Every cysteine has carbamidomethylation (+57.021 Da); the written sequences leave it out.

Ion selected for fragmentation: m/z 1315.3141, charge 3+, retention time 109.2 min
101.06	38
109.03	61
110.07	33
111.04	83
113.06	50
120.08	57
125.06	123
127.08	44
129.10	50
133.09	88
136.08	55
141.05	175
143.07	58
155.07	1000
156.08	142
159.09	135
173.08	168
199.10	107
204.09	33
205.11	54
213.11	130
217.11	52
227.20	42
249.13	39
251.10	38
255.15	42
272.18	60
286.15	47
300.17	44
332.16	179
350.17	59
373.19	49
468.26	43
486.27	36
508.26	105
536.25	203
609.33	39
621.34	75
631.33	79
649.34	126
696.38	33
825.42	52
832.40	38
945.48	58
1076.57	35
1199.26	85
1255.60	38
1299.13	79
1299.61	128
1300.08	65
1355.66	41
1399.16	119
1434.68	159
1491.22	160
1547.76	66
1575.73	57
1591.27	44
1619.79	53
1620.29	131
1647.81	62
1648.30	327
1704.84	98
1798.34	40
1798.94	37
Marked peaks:
y30^2	1648.30
b4	536.25
b3-H2O	332.16
y26^2	1491.22
y25^2	1434.68
y1	156.08
imm. W	159.09
y29^2 iso1	1620.29
b5	649.34
y24^2	1399.16
a4	508.26
y31^2	1704.84
b5-H2O	631.33
y22^2	1299.13
a5	621.34
y27^2	1547.76
internal WI-CO	272.18
b3	350.17
b9-H2O	945.48
imm. F	120.08
y14	1575.73
imm. Y	136.08
y29^2	1619.79
y8	825.42
internal SVW	373.19
internal VW	286.15
internal WI	300.17
y28^2	1591.27
y2	255.15
y23^2	1355.66
y6	609.33
b8-H2O	832.40
y21^2	1255.60
b2	251.10
internal SVWI	486.27
b10	1076.57
imm. H	110.07
y7	696.38
Call: YSVWIGGSILASLSTFQQMWISKQEYDESGPSIVH
Certainty: 99%
Monoisotopic mass: 3942.9138 Da; Precursor mass error: +1.7 ppm; Explained intensity: 53%; Cleavages seen: 19 of 34; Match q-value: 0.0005; Measured neutral mass: 3942.920 Da; Termini: one end was not made by the enzyme; Order not fixed by the main ion series: Y1-S2, T15-I21, S22-D27, G30-I33

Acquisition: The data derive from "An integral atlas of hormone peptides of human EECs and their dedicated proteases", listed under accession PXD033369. Source species: Homo sapiens. Lysates: urea lysis, methanol/chloroform peptide extraction; supernatants acidified. Reduction/alkylation, Oasis HLB SPE. Nano-LC C18 (Poroshell 50 cm), 95 min gradient, Orbitrap Exploris 480 DDA, stepped HCD. Sample conditions: genotype: PCSK1 and PCSK2 double knockout. Protein digestion was performed with trypsin. The spectra were recorded on Orbitrap Exploris 480.